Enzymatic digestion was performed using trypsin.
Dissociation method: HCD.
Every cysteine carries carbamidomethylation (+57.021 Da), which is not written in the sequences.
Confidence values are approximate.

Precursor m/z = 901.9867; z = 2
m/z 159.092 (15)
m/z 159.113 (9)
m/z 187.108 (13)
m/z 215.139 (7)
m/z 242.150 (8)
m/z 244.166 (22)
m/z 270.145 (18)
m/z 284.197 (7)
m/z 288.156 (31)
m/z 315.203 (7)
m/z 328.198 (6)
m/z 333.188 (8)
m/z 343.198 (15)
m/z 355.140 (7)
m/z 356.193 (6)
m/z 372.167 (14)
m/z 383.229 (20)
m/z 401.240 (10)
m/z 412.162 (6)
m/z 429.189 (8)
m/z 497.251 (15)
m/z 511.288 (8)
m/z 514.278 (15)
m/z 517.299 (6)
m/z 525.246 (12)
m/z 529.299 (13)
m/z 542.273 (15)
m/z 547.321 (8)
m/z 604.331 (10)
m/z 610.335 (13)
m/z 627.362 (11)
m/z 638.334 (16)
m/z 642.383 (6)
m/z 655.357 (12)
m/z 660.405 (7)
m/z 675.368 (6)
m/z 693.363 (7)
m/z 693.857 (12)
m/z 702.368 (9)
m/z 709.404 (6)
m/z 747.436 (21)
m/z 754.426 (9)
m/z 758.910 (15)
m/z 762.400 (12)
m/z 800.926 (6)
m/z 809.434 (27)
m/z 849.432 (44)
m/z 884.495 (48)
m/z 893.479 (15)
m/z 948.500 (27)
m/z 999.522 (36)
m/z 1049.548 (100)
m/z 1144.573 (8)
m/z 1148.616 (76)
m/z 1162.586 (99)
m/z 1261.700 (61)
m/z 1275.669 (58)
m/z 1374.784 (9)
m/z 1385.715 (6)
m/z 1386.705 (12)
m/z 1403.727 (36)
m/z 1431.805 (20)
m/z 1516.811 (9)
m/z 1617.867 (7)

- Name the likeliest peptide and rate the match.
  {"SVTLQIYNHSLTLSAR": "probable"}

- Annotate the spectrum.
  333.19  y3+
547.32  y5+
660.41  y6+
747.44  y7+
884.50  y8+
187.11  b2+
288.16  b3+
401.24  b4+
529.30  b5+
642.38  b6+
1144.57  y10-NH3+
1385.72  y12-NH3+
693.36  y12-NH3++
270.15  b3-H2O+
383.23  b4-H2O+
511.29  b5-H2O+
159.11  a2+
893.48  precursor-NH3++
343.20  TLQ internal

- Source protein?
  IgGFc-binding protein (FCGBP, Q9Y6R7), residues 2131 to 2146.

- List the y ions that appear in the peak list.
  y3, y5, y6, y7 and y8.

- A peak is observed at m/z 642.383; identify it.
  The ion b6+ accounts for m/z 642.383: the first 6 residues (SVTLQI), charge 1+.